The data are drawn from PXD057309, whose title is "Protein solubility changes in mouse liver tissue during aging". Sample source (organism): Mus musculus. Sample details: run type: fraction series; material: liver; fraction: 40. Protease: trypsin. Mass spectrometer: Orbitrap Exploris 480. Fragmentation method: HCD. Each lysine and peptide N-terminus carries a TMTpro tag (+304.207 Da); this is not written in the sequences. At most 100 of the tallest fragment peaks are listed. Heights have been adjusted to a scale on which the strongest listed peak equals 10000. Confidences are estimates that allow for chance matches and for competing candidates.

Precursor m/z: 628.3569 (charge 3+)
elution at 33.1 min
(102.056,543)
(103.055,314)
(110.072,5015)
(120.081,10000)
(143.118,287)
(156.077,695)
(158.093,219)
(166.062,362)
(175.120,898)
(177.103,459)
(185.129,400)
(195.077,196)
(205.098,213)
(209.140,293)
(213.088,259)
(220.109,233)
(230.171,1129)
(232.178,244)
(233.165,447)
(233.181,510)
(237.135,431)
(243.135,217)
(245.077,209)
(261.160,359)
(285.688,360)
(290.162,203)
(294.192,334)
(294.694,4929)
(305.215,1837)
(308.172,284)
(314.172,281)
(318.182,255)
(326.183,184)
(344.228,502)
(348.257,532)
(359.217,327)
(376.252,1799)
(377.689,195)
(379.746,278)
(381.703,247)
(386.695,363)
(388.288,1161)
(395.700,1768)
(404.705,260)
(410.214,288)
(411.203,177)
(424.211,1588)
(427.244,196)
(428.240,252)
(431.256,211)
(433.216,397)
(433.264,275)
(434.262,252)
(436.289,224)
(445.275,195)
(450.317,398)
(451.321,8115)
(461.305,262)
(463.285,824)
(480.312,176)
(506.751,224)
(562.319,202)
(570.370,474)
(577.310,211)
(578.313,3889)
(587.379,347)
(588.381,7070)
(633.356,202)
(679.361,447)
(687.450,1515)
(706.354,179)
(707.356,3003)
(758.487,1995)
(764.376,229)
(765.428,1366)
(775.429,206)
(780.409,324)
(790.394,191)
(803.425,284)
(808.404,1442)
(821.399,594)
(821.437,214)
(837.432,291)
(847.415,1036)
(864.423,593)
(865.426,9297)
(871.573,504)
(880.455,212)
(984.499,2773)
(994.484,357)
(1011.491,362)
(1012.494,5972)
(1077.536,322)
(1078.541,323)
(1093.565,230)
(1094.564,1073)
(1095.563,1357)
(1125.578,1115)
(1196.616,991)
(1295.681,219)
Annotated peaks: 451.321 y(1) +K | 588.381 y(2) +H | 294.694 y(2)^2 | 687.450 y(3) +V | 344.228 y(3)^2 | 758.487 y(4) +A | 379.746 y(4)^2 | 871.573 y(5) +I | 436.289 y(5)^2 | 376.252 b(1) +A | 463.285 b(2) +S | 578.313 b(3) +D | 707.356 b(4) +E | 808.404 b(5) +T | 865.426 b(6) +G | 1012.494 b(7) +F | 1125.578 b(8) +I | 1196.616 b(9) +A | 1295.681 b(10) +V | 570.370 y(2)-H2O | 445.275 b(2)-H2O | 790.394 b(5)-H2O | 847.415 b(6)-H2O | 994.484 b(7)-H2O | 348.257 a(1) | 679.361 a(4) | 780.409 a(5) | 837.432 a(6) | 984.499 a(7) | 177.103 internal-GF-CO | 185.129 internal-IA | 205.098 internal-GF | 209.140 internal-VH-CO | 233.165 internal-FI-CO | 237.135 internal-VH | 245.077 internal-DE | 261.160 internal-FI | 308.172 internal-AVH | 318.182 internal-GFI | 102.056 immonium E | 110.072 immonium H | 120.081 immonium F | 305.215 cleaved tag
Best hit: ASDETGFIAVHK 99%
Modifications: only the fixed ones; Chemical formula: C72[13C]14H137N17[15N]4O25; Theoretical neutral mass: 1882.0446 Da; Precursor mass error: +2.3 ppm; Share of listed intensity explained: 77%; Protein's organism: Mus musculus; Measured neutral mass: 1882.049 Da; Order not fixed by the main ion series: none
Apparently also in the isolation window: ADAATSFLR/2 at m/z 628.35, with 175.120 y(1) | 562.319 b(3) | 633.356 b(4) | 765.428 y(7) | 821.437 b(6) | 880.455 y(8)